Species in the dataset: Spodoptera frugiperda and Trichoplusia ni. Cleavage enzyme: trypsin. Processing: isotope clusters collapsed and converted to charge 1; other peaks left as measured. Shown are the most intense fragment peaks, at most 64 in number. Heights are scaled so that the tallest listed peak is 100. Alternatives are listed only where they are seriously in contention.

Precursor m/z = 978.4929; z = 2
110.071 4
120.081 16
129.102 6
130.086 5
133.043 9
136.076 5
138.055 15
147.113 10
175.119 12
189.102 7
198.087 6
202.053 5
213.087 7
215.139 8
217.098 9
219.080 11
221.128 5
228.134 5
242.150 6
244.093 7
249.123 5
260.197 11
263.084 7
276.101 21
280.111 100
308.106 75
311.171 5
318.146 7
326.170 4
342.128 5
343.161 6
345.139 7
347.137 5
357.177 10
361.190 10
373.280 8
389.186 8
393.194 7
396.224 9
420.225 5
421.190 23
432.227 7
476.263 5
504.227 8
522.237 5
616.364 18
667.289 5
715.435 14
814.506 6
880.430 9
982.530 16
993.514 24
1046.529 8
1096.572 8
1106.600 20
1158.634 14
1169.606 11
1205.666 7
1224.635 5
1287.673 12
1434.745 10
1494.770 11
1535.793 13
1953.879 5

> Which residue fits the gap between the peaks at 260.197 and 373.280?
The two peaks differ by 113.083; this matches leucine or isoleucine (L/I), residue mass 113.084.

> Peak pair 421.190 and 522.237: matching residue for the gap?
Here the gap is 101.047, a match for threonine (T) with its residue mass of 101.048.

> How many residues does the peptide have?
Peptide length = 16 residues.

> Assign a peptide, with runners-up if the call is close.
  C[+57.0215]FITFESEQVVNELLK [99%]

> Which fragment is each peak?
120.08 F immonium, 129.10 y(1)-H2O, 130.09 y(1)-NH3, 133.04 a(1), 147.11 y(1), 215.14 internal-IT, 221.13 internal-TF-CO, 228.13 internal-QV, 244.09 internal-NE, 249.12 internal-TF, 260.20 y(2), 280.11 a(2), 308.11 b(2), 343.16 internal-VNE, 345.14 internal-SEQ, 357.18 internal-EQV, 373.28 y(3), 393.19 a(3), 421.19 b(3), 504.23 b(4)-H2O, 522.24 b(4), 616.36 y(5), 715.44 y(6), 814.51 y(7), 1158.63 y(10), 1287.67 y(11), 1434.75 y(12), 1535.79 y(13)

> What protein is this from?
RNA-binding protein squid isoform X1 (LOC118269745, A0A9R0EKE2, Spodoptera frugiperda), residues 166 to 181 (other genes whose proteins hold it: 2).

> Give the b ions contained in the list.
b2, b3 and b4.

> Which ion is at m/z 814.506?
m/z 814.506 is labelled y(7), which refers to the last 7 residues (VVNELLK), charge 1+.

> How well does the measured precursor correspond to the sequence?
The mass error is +0.1 ppm, as the calculated m/z is 978.4928.